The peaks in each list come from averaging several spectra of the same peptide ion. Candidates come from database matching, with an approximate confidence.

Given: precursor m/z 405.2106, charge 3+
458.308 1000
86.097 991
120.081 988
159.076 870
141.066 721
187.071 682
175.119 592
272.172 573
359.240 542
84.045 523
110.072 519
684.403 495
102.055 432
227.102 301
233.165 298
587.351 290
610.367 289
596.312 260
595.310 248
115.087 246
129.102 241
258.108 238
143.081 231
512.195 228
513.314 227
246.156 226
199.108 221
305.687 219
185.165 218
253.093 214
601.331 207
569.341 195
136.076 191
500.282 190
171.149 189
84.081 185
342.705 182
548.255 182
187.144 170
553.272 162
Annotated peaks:
  175.119 y(1) +R
  246.156 y(2) +A
  359.240 y(3) +I
  458.308 y(4) +V
  587.351 y(5) +E
  684.403 y(6) +P
  342.705 y(6)^2
  187.071 b(2) +GE
  258.108 b(3) +A
  569.341 y(5)-H2O
  159.076 a(2)
  115.087 AA-CO internal
  143.081 AA internal
  199.108 PE-CO internal
  227.102 PE internal
  84.045 immonium E-H2O
  86.097 immonium L/I
  102.055 immonium E
Leading candidate: GEAASNPEVIAR [confident]
Protein: Phosphoenolpyruvate carboxylase (ppc, P00864) | Residues: 95-106 | Residues whose order the peaks leave open: G1-E2, A4-N6

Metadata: The origin of the sample is Escherichia coli. Tandem mass spectra were obtained by HCD.